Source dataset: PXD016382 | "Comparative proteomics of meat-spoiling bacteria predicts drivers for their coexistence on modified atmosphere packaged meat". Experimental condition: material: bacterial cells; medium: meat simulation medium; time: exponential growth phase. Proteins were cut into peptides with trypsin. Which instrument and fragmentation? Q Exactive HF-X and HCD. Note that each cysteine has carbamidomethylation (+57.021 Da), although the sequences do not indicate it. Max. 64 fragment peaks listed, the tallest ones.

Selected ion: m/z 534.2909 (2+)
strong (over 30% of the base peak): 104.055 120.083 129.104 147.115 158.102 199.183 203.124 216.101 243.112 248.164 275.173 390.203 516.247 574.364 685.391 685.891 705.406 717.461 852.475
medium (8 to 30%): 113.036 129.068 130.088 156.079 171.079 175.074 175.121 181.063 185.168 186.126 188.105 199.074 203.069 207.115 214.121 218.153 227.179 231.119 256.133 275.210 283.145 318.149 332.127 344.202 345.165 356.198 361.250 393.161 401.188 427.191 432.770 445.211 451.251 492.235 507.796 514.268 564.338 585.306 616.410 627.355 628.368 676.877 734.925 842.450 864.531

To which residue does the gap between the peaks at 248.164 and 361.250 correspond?
The residue mass of leucine or isoleucine (L/I) is 113.084, which matches the gap of 113.086.

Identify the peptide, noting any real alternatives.
TNFMNVITK (99%)

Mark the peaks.
mz,ion
104.055,immonium M
120.083,immonium F
129.104,y1-H2O
130.088,y1-NH3
147.115,y1
188.105,a2
199.074,b2-NH3
216.101,b2
248.164,y2
344.202,y6-H2O(2+)
345.165,b3-H2O
361.250,y3
393.161,int(NFM)
492.235,int(FMNV)
574.364,y5
705.406,y6
852.475,y7

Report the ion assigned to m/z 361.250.
m/z 361.250, ion y3, the last 3 residues (ITK), charge 1+.

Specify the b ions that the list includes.
b2.

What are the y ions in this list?
y1, y2, y3, y5, y6 and y7.

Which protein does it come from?
TetR/AcrR family transcriptional regulator (CNY62_04885, A0A1D2KM50, Brochothrix thermosphacta), residues 94 to 102 (shared; other genes: 1).